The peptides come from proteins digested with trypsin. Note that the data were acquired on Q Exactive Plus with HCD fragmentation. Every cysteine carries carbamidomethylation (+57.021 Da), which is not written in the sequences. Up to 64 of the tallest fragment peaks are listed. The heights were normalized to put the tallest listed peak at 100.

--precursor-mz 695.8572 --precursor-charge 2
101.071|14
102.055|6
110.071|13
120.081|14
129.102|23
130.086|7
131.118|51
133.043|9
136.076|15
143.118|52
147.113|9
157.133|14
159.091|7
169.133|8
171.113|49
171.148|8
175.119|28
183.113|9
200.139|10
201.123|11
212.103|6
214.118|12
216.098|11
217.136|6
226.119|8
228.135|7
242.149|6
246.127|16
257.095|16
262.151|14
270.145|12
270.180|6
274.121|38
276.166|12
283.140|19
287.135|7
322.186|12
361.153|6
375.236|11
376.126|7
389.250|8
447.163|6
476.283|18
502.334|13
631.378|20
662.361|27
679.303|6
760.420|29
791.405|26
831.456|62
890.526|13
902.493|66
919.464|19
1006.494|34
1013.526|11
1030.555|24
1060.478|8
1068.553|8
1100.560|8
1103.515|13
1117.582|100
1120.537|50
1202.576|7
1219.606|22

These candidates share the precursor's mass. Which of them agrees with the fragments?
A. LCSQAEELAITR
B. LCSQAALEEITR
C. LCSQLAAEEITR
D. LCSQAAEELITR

Candidate D, LCSQAAEELITR.

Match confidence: fairly high, 90%
Peak assignments:
- y1+, 175.119
- y2+, 276.166
- y3+, 389.250
- y4+, 502.334
- y5+, 631.378
- y6+, 760.420
- y7+, 831.456
- y8+, 902.493
- y9+, 1030.555
- y10+, 1117.582
- b2+, 274.121
- b3+, 361.153
- y9-NH3+, 1013.526
- y10-NH3+, 1100.560
- a2+, 246.127
- internal SQA, 287.135
- internal CSQ, 376.126
- internal CSQA, 447.163
- Q immonium, 101.071
- E immonium, 102.055
- C(cam) immonium, 133.043